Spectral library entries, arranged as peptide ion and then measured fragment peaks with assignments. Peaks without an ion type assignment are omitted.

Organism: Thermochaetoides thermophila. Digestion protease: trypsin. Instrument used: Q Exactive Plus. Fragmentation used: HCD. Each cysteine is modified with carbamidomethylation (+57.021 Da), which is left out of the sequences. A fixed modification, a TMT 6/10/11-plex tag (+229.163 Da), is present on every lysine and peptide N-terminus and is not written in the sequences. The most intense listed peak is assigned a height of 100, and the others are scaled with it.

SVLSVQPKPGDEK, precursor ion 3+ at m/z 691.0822
mass=774.418, height=100 <y5>
mass=649.415, height=80 <b8^2>
mass=614.868, height=61 <y7^2>
mass=230.170, height=51 <intact tag>
mass=843.513, height=45 <b6>
mass=505.317, height=36 <y2>
mass=783.966, height=32 <b11^2>
mass=616.386, height=29 <b4>
mass=715.454, height=27 <b5>
mass=685.411, height=21 <precursor-NH3^3>
mass=529.354, height=20 <b3>
mass=416.269, height=19 <b2>
mass=1228.730, height=16 <y7>
mass=685.079, height=15 <precursor-H2O^3>
mass=376.275, height=14 <y1>
mass=317.201, height=14 <b1>
mass=771.947, height=14 <y10^2>
mass=670.385, height=13 <y8-NH3^2>
mass=828.490, height=13 <y11^2>
mass=697.443, height=10 <b5-H2O>
mass=678.897, height=10 <y8^2>
mass=878.025, height=9 <y12^2>
mass=388.274, height=8 <a2>
mass=598.376, height=7 <b4-H2O>
mass=455.317, height=6 <int. PK>
mass=677.363, height=6 <y4>
mass=687.461, height=6 <a5>
mass=728.432, height=6 <y9^2>
mass=848.488, height=6 <b12^2>
mass=724.418, height=6 <int. PKPGD>
mass=669.892, height=6 <y8-H2O^2>
mass=815.519, height=6 <a6>
mass=1131.676, height=4 <y6>
mass=289.206, height=4 <a1>
mass=620.350, height=4 <y3>
mass=583.377, height=4 <int. QPK>
Confidence: 0.99

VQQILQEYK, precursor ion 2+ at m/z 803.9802
mass=230.170, height=100 <intact tag>
mass=909.522, height=79 <y5>
mass=698.440, height=57 <b4>
mass=1278.722, height=55 <y8>
mass=329.237, height=55 <b1>
mass=585.354, height=54 <b3>
mass=796.438, height=53 <y4>
mass=539.338, height=50 <y2>
mass=1068.623, height=47 <b7>
mass=795.471, height=46 <precursor-NH3^2>
mass=811.523, height=44 <b5>
mass=457.295, height=44 <b2>
mass=1022.605, height=43 <y6>
mass=1150.663, height=36 <y7>
mass=376.274, height=36 <y1>
mass=939.581, height=34 <b6>
mass=668.379, height=32 <y3>
mass=301.243, height=32 <a1>
mass=670.445, height=18 <a4>
mass=1231.688, height=16 <b8>
mass=1261.697, height=14 <y8-NH3>
mass=557.360, height=13 <a3>
mass=794.970, height=11 <precursor-H2O^2>
mass=1133.640, height=9 <y7-NH3>
mass=1040.623, height=8 <a7>
mass=779.414, height=7 <y4-NH3>
mass=429.299, height=7 <a2>
mass=1260.712, height=6 <y8-H2O>
mass=778.425, height=5 <y4-H2O>
mass=650.370, height=5 <y3-H2O>
Confidence: 0.99

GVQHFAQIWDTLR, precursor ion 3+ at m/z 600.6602
mass=514.317, height=100 <b3>
mass=326.191, height=60 <b4^2>
mass=110.071, height=55 <imm. H>
mass=1002.534, height=54 <y8>
mass=651.376, height=38 <b4>
mass=690.355, height=37 <y5>
mass=120.080, height=31 <imm. F>
mass=931.497, height=27 <y7>
mass=399.725, height=27 <b5^2>
mass=499.273, height=26 <b7^2>
mass=803.439, height=26 <y6>
mass=435.243, height=24 <b6^2>
mass=389.249, height=21 <y3>
mass=1149.604, height=20 <y9>
mass=914.473, height=14 <y7-NH3>
mass=386.259, height=13 <b2>
mass=175.118, height=13 <y1>
mass=623.383, height=9 <a4>
mass=504.276, height=9 <y4>
mass=486.323, height=8 <a3>
mass=230.169, height=8 <intact tag>
mass=798.444, height=5 <b5>
mass=159.091, height=5 <imm. W>
mass=985.508, height=4 <y8-NH3>
mass=869.484, height=4 <b6>
mass=913.487, height=4 <y7-H2O>
mass=594.986, height=4 <precursor-NH3^3>
mass=358.264, height=3 <a2>
mass=673.328, height=3 <y5-NH3>
mass=706.370, height=3 <b10^2>
mass=288.202, height=3 <y2>
mass=200.102, height=3 <int. AQ>
mass=347.170, height=3 <int. FAQ>
mass=555.814, height=3 <b8^2>
mass=287.190, height=2 <b1>
mass=1132.580, height=2 <y9-NH3>
Confidence: 0.99

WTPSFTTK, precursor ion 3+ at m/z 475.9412
mass=517.296, height=100 <b2>
mass=120.080, height=97 <imm. F>
mass=701.381, height=78 <b4>
mass=376.275, height=72 <y1>
mass=578.370, height=66 <y3>
mass=683.370, height=55 <b4-H2O>
mass=416.248, height=26 <b1>
mass=230.170, height=24 <intact tag>
mass=673.386, height=18 <a4>
mass=820.454, height=18 <a5>
mass=848.449, height=16 <b5>
mass=725.438, height=12 <y4>
mass=707.427, height=9 <y4-H2O>
mass=794.460, height=8 <y5-H2O>
mass=499.286, height=8 <b2-H2O>
mass=489.301, height=8 <a2>
mass=185.092, height=6 <int. PS>
mass=459.312, height=6 <y2-H2O>
mass=812.472, height=6 <y5>
mass=388.258, height=5 <a1>
mass=157.097, height=5 <int. PS-CO>
mass=167.081, height=5 <int. PS-H2O>
mass=560.359, height=4 <y3-H2O>
mass=830.438, height=4 <b5-H2O>
mass=221.128, height=4 <int. FT-CO>
mass=239.165, height=3 <y2^2>
mass=249.123, height=3 <int. FT>
mass=931.488, height=3 <b6-H2O>
Confidence: 0.99